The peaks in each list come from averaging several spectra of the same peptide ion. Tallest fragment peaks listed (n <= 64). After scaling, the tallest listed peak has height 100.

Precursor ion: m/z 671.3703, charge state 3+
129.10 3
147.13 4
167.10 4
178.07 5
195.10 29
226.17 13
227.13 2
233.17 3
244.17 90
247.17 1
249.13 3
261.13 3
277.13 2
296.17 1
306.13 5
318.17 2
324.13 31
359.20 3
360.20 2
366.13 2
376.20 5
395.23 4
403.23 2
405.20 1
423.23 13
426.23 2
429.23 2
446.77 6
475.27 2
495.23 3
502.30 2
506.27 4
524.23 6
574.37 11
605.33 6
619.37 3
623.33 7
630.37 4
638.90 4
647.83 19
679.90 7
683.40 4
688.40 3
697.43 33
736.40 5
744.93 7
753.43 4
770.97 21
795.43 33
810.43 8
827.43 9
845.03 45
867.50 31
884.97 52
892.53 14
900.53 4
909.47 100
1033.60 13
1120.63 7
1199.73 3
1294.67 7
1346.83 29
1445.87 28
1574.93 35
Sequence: GHEVTVLRPSAFVFLDPK [firm]
Elemental formula: C94H146N24O25
Monoisotopic mass: 2011.0891 Da
Intensity explained: 74%
Bond coverage: 15 of 17
Protein match: UDP-glucuronosyltransferase 2B15 (Ugt2b15, P36511)
Position in protein: 50-67
Species: Rattus norvegicus
Stretches of unproven order: G1-H2, S10-A11
Fragment annotation: 909.47 -> y16++; 244.17 -> y2+; 884.97 -> b16++; 845.03 -> y15++; 697.43 -> b13++; 795.43 -> y14++; 324.13 -> b3+; 195.10 -> b2+; 770.97 -> b14++; 647.83 -> b12++; 892.53 -> b8+; 226.17 -> y2-H2O+; 423.23 -> b4+; 574.37 -> b11++; 827.43 -> b15++; 623.33 -> b6+; 744.93 -> y13++; 1120.63 -> y10+; 1294.67 -> b12+; 605.33 -> b6-H2O+; 446.77 -> b8++; 524.23 -> b5+; 306.13 -> b3-H2O+; 736.40 -> b7+; 167.10 -> a2+; 506.27 -> b5-H2O+; 900.53 -> y16-H2O++; 147.13 -> y1+; 395.23 -> a4+; 619.37 -> y5+; 129.10 -> y1-H2O+; 688.40 -> b13-H2O++; 495.23 -> b9++; 359.20 -> y3+; 296.17 -> a3+

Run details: Organism(s): Rattus norvegicus. Acquired with CID fragmentation. Fragment tolerance: 0.5 m/z.